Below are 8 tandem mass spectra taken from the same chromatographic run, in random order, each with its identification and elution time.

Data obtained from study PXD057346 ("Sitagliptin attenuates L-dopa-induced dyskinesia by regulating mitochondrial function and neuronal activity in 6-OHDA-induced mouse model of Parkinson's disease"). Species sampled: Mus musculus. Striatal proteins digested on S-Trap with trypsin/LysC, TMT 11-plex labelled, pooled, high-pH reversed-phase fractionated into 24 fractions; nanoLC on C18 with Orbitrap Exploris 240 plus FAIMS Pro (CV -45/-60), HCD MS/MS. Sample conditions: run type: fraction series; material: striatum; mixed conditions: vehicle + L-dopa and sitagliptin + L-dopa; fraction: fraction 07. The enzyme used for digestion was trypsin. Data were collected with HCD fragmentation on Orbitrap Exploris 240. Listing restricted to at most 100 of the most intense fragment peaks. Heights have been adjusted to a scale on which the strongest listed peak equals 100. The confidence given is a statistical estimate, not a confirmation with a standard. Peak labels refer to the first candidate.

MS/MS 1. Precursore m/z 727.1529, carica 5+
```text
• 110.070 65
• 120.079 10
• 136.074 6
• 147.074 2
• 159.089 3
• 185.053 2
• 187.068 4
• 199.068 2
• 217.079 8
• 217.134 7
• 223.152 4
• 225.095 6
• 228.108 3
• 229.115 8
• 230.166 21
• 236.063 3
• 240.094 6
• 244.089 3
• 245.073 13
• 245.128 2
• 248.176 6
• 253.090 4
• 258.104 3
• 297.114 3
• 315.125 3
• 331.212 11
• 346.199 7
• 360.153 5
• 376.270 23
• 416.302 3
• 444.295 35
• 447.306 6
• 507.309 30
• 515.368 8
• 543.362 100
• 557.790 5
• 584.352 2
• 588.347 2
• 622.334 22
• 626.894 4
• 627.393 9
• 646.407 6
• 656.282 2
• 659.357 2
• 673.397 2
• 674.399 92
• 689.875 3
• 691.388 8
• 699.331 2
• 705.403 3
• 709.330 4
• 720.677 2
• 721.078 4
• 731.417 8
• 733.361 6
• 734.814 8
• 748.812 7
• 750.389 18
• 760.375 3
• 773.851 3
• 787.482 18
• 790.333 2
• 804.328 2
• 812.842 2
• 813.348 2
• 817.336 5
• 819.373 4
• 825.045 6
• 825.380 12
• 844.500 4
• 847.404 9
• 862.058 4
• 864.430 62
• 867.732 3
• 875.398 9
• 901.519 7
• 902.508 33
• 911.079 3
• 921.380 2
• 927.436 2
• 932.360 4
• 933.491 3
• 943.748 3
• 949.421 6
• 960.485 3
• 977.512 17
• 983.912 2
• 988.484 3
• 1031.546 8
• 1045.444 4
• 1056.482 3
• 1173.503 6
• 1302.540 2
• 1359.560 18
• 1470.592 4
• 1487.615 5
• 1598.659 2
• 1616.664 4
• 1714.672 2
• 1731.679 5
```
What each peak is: y1 376.270, y2 507.309, y3 622.334, y4 750.389, y5 864.430, y6 977.512, y7^2 557.790, y10^2 709.330, y11^2 773.851, y19^3 825.045, y20^3 867.732, b1 331.212, b2 444.295, b3 543.362, b4 674.399, b5 787.482, b6 902.508, b7 1031.546, y4-NH3 733.361, y5-NH3 847.404, y6-NH3 960.485, a2 416.302, a3 515.368, a4 646.407, int(GE) 187.068, int(DE-CO) 217.079, int(ML-CO) 217.134, int(N(+0.98)H-CO) 225.095, int(LD) 229.115, int(EQ-H2O) 240.094, int(QD) 244.089, int(DE) 245.073, int(ML) 245.128, int(N(+0.98)H) 253.090, int(EQ) 258.104, int(EQG-H2O) 297.114, int(EQG) 315.125, int(MLD) 360.153, imm(H) 110.070, intact tag 230.166, y19^3 iso1 825.380
Proposed peptide: (+229.16)-TLVMLDEQGEQLDRVEEGMN(+0.98)HINQDMK(+229.16)
Estimated confidence: high
tR = 86.7 min

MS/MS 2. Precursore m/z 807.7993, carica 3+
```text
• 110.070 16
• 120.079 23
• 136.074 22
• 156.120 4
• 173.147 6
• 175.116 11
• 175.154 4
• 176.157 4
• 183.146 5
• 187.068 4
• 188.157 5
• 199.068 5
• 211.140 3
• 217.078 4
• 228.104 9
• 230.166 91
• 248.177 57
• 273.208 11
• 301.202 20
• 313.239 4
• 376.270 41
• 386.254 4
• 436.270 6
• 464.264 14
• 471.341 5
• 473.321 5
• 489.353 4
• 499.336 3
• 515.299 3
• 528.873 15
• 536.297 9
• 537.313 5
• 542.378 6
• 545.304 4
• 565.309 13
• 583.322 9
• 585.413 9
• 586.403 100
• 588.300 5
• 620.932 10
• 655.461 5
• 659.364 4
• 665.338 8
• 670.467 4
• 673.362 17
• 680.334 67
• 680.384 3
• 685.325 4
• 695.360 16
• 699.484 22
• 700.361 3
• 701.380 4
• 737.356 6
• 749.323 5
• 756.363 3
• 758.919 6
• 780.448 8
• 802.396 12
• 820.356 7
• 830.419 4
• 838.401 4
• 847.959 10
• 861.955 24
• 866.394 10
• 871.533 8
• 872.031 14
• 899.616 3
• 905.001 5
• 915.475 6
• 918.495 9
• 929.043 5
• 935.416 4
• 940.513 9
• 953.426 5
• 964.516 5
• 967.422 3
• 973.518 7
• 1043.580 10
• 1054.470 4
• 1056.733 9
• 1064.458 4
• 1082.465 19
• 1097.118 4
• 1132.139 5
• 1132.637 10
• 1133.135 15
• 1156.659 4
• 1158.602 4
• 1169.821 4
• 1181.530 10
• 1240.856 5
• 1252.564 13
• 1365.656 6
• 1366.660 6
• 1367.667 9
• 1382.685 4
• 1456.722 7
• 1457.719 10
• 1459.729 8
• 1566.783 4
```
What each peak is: y1 376.270, y2 489.353, y3 586.403, y4 699.484, y5 1056.733, y5^2 528.873, y6 1169.821, y6^2 585.413, y7 1240.856, y7^2 620.932, y8^2 670.467, y12^2 871.533, y13^2 929.043, b1 301.202, b2 464.264, b3 565.309, b4 680.334, b5 737.356, b6 866.394, b7 953.426, b8 1082.465, b9 1181.530, b10 1252.564, b11 1365.656, b12^2 861.955, b13^2 918.495, y2-H2O 471.341, b7-H2O 935.416, b8-H2O 1064.458, a1 273.208, a2 436.270, a3 537.313, a6 838.401, a8 1054.470, int(IP-CO) 183.146, int(GE) 187.068, int(TN(+0.98)-H2O) 199.068, int(IP) 211.140, int(TN(+0.98)) 217.078, int(AIK(+229.16)) 542.378, int(AIK(+229.16)I) 655.461, imm(Y) 136.074, intact tag 230.166, y12^2 iso1 872.031, b11 iso1 1366.660, b11 iso2 1367.667
Proposed peptide: (+229.16)-AYTN(+0.98)GESEVAIK(+229.16)IPIK(+229.16)
Estimated confidence: very high
tR = 79.3 min

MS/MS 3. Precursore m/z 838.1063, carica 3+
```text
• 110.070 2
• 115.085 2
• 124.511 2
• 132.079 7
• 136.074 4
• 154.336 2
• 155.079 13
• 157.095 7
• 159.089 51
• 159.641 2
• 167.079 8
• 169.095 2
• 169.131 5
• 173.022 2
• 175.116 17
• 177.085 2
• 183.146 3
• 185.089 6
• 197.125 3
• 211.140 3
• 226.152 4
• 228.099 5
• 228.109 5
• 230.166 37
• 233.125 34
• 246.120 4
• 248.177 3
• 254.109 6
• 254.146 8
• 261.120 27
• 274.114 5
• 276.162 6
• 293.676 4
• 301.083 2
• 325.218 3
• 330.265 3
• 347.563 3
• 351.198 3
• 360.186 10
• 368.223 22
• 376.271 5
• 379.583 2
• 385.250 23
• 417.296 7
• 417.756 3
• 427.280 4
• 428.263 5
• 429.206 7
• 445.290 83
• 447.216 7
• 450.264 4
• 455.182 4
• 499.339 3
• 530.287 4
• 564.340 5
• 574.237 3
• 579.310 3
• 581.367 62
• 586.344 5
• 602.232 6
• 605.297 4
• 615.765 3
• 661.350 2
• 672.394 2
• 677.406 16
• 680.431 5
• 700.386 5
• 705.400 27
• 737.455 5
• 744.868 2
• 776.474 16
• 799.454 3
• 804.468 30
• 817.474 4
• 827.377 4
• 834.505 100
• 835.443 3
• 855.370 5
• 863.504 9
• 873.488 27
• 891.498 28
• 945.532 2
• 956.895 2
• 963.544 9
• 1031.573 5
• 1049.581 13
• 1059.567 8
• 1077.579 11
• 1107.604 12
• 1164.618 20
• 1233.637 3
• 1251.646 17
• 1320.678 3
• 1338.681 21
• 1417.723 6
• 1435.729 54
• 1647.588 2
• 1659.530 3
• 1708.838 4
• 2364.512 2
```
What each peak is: y1 175.116, y3 385.250, y5 581.367, y6 680.431, y7 737.455, y8 834.505, y8^2 417.756, y9 963.544, y11 1107.604, y12 1164.618, y13 1251.646, y14 1338.681, y15 1435.729, y17 1708.838, b2 445.290, b4 705.400, b5 804.468, b6 891.498, b7 1077.579, y3-NH3 368.223, y5-NH3 564.340, y8-NH3 817.474, y9-H2O 945.532, y13-H2O 1233.637, y14-H2O 1320.678, y15-H2O 1417.723, b2-H2O 427.280, b2-NH3 428.263, b6-H2O 873.488, b7-H2O 1059.567, b7-H2O^2 530.287, b8-NH3^2 579.310, a2 417.296, a4 677.406, a5 776.474, a6 863.504, a7 1049.581, int(PG) 155.079, int(GV) 157.095, int(PS-H2O) 167.079, int(VP-CO) 169.131, int(PL-CO) 183.146, int(PS) 185.089, int(VP) 197.125, int(PL) 211.140, int(PY-CO) 233.125, int(SW-CO) 246.120, int(PGV) 254.146, int(PY) 261.120, int(SW) 274.114, int(PGVP) 351.198, int(PYV) 360.186, int(PYVS) 447.216, int(PGVPV) 450.264, imm(Y) 136.074, imm(W) 159.089, intact tag 230.166
Proposed peptide: SK(+229.16)PYVSWPSSGGSEPGVPVPLR
Estimated confidence: very high
tR = 71.1 min

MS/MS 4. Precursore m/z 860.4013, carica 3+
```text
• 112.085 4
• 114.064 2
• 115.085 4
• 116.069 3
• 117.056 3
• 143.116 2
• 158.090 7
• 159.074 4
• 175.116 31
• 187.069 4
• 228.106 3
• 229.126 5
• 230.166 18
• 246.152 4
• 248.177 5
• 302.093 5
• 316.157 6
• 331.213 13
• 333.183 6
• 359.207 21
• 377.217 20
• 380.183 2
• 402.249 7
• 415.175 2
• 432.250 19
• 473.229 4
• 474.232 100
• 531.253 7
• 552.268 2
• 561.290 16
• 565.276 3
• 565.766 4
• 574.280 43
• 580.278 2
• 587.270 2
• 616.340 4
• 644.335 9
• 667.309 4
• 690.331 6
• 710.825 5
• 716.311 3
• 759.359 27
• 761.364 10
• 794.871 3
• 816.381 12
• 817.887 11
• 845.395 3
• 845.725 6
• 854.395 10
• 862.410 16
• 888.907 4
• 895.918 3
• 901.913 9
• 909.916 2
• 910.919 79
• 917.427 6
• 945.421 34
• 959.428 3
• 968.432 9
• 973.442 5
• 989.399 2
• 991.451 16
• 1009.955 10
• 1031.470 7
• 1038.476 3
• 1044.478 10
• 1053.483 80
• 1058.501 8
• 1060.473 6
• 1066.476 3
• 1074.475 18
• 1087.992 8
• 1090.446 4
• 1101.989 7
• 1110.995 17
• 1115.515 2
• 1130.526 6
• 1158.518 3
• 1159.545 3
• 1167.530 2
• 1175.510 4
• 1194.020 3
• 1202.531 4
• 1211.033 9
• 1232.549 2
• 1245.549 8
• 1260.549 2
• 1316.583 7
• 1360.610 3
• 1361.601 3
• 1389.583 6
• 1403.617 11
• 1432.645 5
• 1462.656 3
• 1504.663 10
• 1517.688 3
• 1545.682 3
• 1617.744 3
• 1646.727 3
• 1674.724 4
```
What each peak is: y1 175.116, y2 246.152, y3 333.183, y4 432.250, y5 561.290, y6 690.331, y7 761.364, y8 862.410, y9 991.451, y10^2 574.280, y12^2 667.309, y13^2 710.825, y15^2 817.887, y17^2 910.919, y18^2 968.432, y20^2 1053.483, y21^2 1110.995, b1 359.207, b2 474.232, b3 531.253, b4 644.335, b5 759.359, b6 816.381, b7 945.421, b8 1058.501, b9 1159.545, b12 1432.645, b13^2 794.871, b15^2 909.916, b17^2 1009.955, b18^2 1074.475, b20^2 1167.530, y1-NH3 158.090, y2-NH3 229.126, y3-NH3 316.157, y9-H2O 973.442, y10-NH3 1130.526, y10-H2O^2 565.276, y10-NH3^2 565.766, y11-NH3 1245.549, y12-NH3 1316.583, y13-NH3 1403.617, y14-NH3 1504.663, y15-NH3 1617.744, y17-H2O^2 901.913, y18-H2O^2 959.428, y20-H2O^2 1044.478, y21-H2O^2 1101.989, b20-H2O^2 1158.518, a1 331.213, a4 616.340, a7 917.427, parent-H2O^3 854.395, int(SA) 159.074, int(GE) 187.069, int(N(+0.98)GE) 302.093, int(IN(+0.98)GE) 415.175, imm(R-NH3) 112.085, intact tag 230.166
Proposed peptide: (+229.16)-EN(+0.98)GIN(+0.98)GELTSADRETAEEVSAR
Estimated confidence: very high
tR = 55.5 min

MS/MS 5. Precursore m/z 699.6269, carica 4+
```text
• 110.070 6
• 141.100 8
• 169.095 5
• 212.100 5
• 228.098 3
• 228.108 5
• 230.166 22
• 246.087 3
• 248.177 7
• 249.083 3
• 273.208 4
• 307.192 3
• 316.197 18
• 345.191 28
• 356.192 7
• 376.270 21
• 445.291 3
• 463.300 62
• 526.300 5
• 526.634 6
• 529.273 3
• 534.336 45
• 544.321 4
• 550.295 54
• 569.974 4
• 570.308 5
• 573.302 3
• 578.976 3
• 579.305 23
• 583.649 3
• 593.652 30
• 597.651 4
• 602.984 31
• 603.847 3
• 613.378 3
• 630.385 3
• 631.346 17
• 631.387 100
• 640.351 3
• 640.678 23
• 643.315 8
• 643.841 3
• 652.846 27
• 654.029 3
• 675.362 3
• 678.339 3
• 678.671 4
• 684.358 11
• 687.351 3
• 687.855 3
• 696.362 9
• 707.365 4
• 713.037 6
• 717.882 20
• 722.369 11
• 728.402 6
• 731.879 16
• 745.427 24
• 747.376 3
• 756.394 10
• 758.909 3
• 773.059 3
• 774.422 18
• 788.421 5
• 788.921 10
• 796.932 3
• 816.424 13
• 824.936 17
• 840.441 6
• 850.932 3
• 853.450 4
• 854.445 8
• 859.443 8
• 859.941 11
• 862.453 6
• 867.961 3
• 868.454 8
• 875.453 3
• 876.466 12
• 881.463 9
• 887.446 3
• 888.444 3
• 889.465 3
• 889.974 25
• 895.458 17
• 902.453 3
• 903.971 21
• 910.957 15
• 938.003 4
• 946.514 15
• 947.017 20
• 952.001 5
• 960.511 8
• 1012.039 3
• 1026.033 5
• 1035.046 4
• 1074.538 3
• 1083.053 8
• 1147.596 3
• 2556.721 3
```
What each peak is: y1 376.270, y2 463.300, y3 534.336, y4 631.387, y4^2 316.197, y5 745.427, y6 876.466, b1 345.191, b3 529.273, b4 643.315, b6 853.450, b13^2 824.936, b13^3 550.295, b14^2 868.454, b14^3 579.305, b15^2 903.971, b15^3 602.984, b16^2 960.511, b16^3 640.678, b17^2 1026.033, b17^3 684.358, b18^2 1083.053, b18^3 722.369, y2-H2O 445.291, y4-H2O 613.378, y4-H2O^2 307.192, y5-NH3 728.402, y6-NH3 859.443, b12-NH3^2 758.909, b13-NH3^2 816.424, b14-NH3^2 859.941, b15-NH3^2 895.458, b16-NH3^2 952.001, b18-NH3^2 1074.538, int(PA-CO) 141.100, int(PA) 169.095, int(NP) 212.100, int(MN) 246.087, intact tag 230.166
Proposed peptide: (+229.16)-DPSNPIRRPISADSAIMNPASK(+229.16)
Estimated confidence: very high
tR = 52.6 min

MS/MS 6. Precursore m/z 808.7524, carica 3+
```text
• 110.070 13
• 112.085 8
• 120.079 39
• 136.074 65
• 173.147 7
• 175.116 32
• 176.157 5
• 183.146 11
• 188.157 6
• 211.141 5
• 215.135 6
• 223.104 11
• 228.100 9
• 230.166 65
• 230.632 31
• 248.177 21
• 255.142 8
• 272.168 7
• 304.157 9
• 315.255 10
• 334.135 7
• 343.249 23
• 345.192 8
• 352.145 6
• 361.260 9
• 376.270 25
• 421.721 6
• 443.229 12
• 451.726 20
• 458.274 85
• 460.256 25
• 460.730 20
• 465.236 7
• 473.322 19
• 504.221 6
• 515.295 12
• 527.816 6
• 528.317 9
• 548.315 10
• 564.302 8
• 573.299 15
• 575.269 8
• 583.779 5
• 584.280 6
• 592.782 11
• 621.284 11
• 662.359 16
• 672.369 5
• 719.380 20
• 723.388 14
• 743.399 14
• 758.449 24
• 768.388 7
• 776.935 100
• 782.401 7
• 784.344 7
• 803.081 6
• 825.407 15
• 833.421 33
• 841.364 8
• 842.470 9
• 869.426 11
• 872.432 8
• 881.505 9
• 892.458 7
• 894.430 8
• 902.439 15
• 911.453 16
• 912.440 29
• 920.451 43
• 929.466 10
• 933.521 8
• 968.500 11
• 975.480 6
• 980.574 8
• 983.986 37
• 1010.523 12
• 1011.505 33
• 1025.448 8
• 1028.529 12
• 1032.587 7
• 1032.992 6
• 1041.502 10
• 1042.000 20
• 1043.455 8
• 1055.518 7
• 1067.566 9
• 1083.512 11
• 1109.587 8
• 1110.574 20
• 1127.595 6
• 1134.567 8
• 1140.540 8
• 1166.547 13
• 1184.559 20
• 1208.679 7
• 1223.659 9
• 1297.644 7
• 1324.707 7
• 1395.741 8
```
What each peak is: y1 175.116, y2 304.157, y3 460.256, y3^2 230.632, y7^2 421.721, y8 929.466, y8^2 465.236, y9 1028.529, y10 1127.595, y10^2 564.302, y18^2 983.986, y19^2 1041.502, b1 343.249, b2 458.274, b3 515.295, b4 662.359, b5 719.380, b6 833.421, b7 920.451, b8 1083.512, b9 1184.559, b10 1297.644, y3-NH3 443.229, y6-NH3 768.388, y7-NH3 825.407, y8-H2O 911.453, y8-NH3 912.440, y9-H2O 1010.523, y9-NH3 1011.505, y10-H2O 1109.587, y10-NH3 1110.574, y11-NH3 1223.659, y12-NH3 1324.707, y18-NH3^2 975.480, y19-NH3^2 1032.992, b7-H2O 902.439, b9-H2O 1166.547, a1 315.255, a7 892.458, a8 1055.518, parent-NH3^3 803.081, int(PL-CO) 183.146, int(PL) 211.141, int(TL) 215.135, int(SYT-H2O) 334.135, int(SYT) 352.145, imm(R-NH3) 112.085, imm(F) 120.079, imm(Y) 136.074, intact tag 230.166, y19^2 iso1 1042.000
Proposed peptide: (+229.16)-LN(+0.98)GFGNSYTLVVSGPLDRER
Estimated confidence: very high
tR = 86.2 min

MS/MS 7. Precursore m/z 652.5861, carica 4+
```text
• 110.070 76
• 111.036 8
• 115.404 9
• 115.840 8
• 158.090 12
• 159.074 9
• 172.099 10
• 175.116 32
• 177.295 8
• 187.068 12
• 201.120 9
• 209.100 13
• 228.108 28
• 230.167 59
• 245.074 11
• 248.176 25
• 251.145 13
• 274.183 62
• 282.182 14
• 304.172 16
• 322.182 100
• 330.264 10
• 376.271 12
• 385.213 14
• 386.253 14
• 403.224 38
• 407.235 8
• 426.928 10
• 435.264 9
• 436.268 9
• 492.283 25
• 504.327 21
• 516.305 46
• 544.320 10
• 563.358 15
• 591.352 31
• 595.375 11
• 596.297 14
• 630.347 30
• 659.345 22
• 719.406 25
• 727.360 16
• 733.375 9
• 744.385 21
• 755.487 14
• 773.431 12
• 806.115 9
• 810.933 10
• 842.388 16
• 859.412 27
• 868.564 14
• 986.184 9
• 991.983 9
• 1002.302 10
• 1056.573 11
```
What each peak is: y1 175.116, y2 274.183, y3 403.224, y4 516.305, y5 630.347, y6 744.385, y7 859.412, b3 322.182, b4 435.264, b5 492.283, b6 591.352, b7 719.406, b9^2 595.375, y1-NH3 158.090, y3-H2O 385.213, y6-NH3 727.360, y7-NH3 842.388, b3-H2O 304.172, a6 563.358, int(GE-CO) 159.074, int(GE) 187.068, int(AH) 209.100, int(ED) 245.074, int(HL) 251.145, int(HLGV) 407.235, int(K(+229.16)GE) 544.320, int(K(+229.16)GED) 659.345, imm(H) 110.070, intact tag 230.167
Proposed peptide: LAHLGVQIK(+229.16)GEDEEDNNLEVR
Estimated confidence: very high
tR = 49.2 min

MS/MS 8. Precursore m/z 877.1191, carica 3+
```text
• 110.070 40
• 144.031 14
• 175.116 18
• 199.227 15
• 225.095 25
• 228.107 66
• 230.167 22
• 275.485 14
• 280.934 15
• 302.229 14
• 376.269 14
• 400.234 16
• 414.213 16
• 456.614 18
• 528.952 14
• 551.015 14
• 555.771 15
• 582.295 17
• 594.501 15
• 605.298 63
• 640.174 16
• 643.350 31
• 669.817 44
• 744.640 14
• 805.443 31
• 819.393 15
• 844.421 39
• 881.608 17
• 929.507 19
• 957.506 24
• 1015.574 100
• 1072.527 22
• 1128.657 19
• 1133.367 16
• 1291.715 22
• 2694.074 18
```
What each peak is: y1 175.116, y7 805.443, y9 1015.574, y10 1128.657, y11 1291.715, b4 643.350, b6 844.421, b7 957.506, b8 1072.527, b9^2 605.298, b10^2 669.817, a7 929.507, imm(H) 110.070, intact tag 230.167
Proposed peptide: (+229.16)-IANDNSLN(+0.98)HEYLPILGLAEFR
Estimated confidence: very high
tR = 107.4 min